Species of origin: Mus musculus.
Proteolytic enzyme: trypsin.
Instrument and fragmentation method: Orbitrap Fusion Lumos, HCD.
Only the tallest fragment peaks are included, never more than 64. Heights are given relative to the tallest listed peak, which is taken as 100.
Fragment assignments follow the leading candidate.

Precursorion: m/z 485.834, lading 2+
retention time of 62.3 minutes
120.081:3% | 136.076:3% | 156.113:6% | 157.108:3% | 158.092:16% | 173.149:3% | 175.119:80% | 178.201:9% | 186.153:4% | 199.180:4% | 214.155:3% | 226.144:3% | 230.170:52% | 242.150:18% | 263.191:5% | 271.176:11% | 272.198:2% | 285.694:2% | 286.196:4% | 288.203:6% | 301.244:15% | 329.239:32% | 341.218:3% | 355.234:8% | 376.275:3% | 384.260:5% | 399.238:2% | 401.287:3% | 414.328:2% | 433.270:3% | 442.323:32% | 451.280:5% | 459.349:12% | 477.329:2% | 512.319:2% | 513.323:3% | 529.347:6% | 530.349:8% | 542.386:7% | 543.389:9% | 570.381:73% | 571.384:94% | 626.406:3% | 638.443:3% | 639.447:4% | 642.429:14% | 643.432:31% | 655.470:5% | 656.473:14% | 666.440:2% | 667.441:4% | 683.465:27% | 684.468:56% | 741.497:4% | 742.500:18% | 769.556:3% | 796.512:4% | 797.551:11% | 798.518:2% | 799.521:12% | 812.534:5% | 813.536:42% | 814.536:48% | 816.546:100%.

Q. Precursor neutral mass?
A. The m/z less the proton mass (1.00728), all multiplied by 2, is 969.653 Da.

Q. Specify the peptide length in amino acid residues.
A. The peptide is 7 residues long.

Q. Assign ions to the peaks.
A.
y1: 175.119
y2: 288.203
y3: 401.287
y5: 529.347
y6: 642.429
b1: 329.239
b2: 442.323
b4: 570.381
b5: 683.465
y1-H2O: 157.108
y1-NH3: 158.092
y2-NH3: 271.176
y3-NH3: 384.260
y5-NH3: 512.319
a1: 301.244
a2: 414.328
a4: 542.386
a5: 655.470
internal-LAG: 242.150
internal-LAGL: 355.234
intact tag: 230.170

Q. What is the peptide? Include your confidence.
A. [+229.1629]-VLAGLIR
Match confidence: good
Alternative assignments: none close

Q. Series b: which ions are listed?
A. b1, b2, b4 and b5.